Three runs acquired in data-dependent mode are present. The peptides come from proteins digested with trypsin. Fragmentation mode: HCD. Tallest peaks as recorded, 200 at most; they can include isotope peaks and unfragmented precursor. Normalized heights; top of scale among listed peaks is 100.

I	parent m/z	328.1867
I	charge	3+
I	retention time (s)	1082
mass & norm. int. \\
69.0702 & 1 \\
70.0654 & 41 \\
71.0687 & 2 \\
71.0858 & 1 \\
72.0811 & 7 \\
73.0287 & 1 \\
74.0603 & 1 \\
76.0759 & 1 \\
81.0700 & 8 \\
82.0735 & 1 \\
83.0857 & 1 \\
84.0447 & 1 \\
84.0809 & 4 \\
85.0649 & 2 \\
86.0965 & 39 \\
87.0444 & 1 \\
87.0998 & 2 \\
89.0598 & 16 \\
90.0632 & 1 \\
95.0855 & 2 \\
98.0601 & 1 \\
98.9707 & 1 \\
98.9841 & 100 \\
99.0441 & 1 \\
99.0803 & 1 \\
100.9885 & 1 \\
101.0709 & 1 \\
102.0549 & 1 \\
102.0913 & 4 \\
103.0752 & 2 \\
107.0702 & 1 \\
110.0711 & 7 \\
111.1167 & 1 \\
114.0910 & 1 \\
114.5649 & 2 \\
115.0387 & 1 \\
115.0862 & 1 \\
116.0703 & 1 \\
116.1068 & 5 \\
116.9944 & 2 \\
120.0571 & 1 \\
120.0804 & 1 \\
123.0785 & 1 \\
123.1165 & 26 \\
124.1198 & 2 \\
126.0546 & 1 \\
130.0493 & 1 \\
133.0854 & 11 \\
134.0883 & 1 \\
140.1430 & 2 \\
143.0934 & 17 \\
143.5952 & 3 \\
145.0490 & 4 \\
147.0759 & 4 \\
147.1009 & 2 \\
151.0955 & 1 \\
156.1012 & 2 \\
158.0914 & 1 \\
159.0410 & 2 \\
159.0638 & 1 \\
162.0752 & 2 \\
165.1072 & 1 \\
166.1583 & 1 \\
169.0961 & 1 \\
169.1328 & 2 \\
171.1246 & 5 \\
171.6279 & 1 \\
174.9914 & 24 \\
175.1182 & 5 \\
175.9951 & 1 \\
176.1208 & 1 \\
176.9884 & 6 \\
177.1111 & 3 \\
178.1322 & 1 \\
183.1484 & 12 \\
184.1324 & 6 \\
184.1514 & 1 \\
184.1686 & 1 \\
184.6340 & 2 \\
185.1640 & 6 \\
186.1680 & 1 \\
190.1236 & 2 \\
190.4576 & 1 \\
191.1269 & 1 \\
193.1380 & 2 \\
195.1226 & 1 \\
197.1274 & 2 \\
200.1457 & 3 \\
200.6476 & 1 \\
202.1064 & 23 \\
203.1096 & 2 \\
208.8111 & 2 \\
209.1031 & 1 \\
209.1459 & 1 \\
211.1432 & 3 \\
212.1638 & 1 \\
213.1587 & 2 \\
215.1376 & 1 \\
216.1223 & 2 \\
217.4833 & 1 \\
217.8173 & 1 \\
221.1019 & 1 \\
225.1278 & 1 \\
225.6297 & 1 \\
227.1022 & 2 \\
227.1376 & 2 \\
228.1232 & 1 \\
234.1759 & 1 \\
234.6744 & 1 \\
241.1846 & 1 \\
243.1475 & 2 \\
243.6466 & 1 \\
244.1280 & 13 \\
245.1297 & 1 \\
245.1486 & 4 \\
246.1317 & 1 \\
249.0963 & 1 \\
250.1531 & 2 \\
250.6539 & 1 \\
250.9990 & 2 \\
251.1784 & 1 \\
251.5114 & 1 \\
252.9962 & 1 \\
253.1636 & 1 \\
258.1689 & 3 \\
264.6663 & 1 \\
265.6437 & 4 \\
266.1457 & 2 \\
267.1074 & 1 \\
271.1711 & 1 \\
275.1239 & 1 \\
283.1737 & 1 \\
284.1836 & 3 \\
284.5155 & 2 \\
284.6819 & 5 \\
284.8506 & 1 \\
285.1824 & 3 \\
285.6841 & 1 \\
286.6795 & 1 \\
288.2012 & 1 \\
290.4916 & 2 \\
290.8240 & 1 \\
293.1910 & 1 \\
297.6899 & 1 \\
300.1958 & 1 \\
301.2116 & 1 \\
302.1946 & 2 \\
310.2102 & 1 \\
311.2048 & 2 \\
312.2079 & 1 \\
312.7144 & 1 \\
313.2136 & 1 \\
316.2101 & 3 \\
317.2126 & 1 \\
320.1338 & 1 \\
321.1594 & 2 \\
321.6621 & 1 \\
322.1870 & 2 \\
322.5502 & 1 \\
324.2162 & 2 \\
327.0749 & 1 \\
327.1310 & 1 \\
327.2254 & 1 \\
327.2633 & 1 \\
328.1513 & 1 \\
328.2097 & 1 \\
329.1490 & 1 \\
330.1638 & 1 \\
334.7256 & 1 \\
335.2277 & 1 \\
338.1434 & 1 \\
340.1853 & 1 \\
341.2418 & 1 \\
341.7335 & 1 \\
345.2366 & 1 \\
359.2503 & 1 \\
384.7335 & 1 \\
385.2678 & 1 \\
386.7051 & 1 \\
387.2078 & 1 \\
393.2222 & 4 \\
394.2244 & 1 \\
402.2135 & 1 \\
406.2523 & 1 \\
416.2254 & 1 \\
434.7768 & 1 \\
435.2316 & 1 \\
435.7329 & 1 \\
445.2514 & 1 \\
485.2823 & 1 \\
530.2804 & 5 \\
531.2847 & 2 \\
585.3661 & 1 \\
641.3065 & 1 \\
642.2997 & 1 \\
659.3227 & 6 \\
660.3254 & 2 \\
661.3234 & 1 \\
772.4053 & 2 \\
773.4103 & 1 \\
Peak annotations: [(175.1182, "y1 +R"), (322.1870, "y2 +F"), (393.2222, "y3 +A"), (530.2804, "y4 +H"), (265.6437, "y4 2+"), (659.3227, "y5 +E"), (330.1638, "y5 2+"), (772.4053, "y6 +I"), (386.7051, "y6 2+"), (435.2316, "y7 2+ +P"), (290.4916, "y7 3+"), (211.1432, "b2 +LP"), (158.0914, "y1-NH3"), (641.3065, "y5-H2O"), (642.2997, "y5-NH3"), (321.1594, "y5-H2O 2+"), (183.1484, "a2"), (320.1338, "int. EHA-H2O"), (338.1434, "int. EHA"), (340.1853, "int. PIE"), (70.0654, "immonium P"), (84.0447, "immonium E-H2O"), (86.0965, "immonium L/I"), (102.0549, "immonium E"), (110.0711, "immonium H"), (120.0804, "immonium F"), (71.0687, "immonium P iso1"), (87.0998, "immonium L/I iso1"), (176.1208, "y1 iso1"), (184.1514, "a2 iso1"), (266.1457, "y4 2+ iso1"), (290.8240, "y7 3+ iso1"), (321.6621, "y5-H2O 2+ iso1"), (387.2078, "y6 2+ iso1"), (394.2244, "y3 iso1"), (435.7329, "y7 2+ iso1"), (531.2847, "y4 iso1"), (660.3254, "y5 iso1"), (661.3234, "y5 iso2"), (773.4103, "y6 iso1")]
Plausible peptides:
1) LPIEHAFR	0.99
Chemical formula: C46H71N13O11
Monoisotopic mass: 981.5396 Da
Intensity explained: 26%
Measured neutral mass: 981.538 Da